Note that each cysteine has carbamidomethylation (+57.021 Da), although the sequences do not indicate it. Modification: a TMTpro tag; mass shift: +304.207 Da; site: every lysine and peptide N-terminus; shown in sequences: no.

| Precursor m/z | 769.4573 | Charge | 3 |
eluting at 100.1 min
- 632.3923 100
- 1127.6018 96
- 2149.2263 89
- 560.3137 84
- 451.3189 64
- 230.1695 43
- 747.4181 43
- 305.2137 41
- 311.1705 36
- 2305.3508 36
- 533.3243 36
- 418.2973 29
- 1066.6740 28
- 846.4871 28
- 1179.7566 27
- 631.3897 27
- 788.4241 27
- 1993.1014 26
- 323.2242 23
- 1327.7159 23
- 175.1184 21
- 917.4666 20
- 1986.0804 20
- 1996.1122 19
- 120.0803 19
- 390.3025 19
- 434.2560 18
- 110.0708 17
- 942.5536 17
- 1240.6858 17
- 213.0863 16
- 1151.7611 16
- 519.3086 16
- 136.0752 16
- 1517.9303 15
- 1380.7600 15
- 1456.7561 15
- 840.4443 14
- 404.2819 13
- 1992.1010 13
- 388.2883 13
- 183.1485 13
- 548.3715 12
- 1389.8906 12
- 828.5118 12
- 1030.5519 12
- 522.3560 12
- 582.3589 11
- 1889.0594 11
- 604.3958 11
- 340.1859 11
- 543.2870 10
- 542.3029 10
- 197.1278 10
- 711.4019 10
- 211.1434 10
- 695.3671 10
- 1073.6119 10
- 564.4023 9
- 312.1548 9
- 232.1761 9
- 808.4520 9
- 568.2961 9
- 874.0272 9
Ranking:
1. IKESLPIELDQLSGR, probability 0.99
Mods: only the fixed ones | Molecular formula: C90[13C]14H178N22[15N]4O31 | Precursor mass error: -0.1 ppm | Explained intensity: 37% | Bond coverage: 10 of 14 | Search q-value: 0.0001 | Protein match: Oxidation resistance protein 1 (Oxr1, Q4KMM3) | Species: Mus musculus | Order taken from the database: L9-D10, Q11-G14
Fragment assignments: 175.1184 = y1; 305.2137 = cleaved tag; 340.1859 = internal-PIE; 390.3025 = a1; 418.2973 = b1; 542.3029 = y5-H2O; 543.2870 = y5-NH3; 560.3137 = y5; 568.2961 = internal-PIELD; 788.4241 = y7; 874.0272 = b10++; 917.4666 = y8; 1030.5519 = y9; 1066.6740 = b4; 1127.6018 = y10; 1151.7611 = a5; 1179.7566 = b5; 1240.6858 = y11; 1327.7159 = y12; 1389.8906 = b7; 1456.7561 = y13; 1889.0594 = y14

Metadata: organism=Mus musculus. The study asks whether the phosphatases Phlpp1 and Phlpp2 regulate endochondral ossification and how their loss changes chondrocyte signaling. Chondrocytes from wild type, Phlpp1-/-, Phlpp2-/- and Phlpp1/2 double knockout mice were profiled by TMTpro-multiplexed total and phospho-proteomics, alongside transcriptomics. Conditions of this sample: material: chondrocytes; extract: total protein (unenriched); fraction: 10. Digestion protease: trypsin. Source instrument: Orbitrap Fusion Lumos.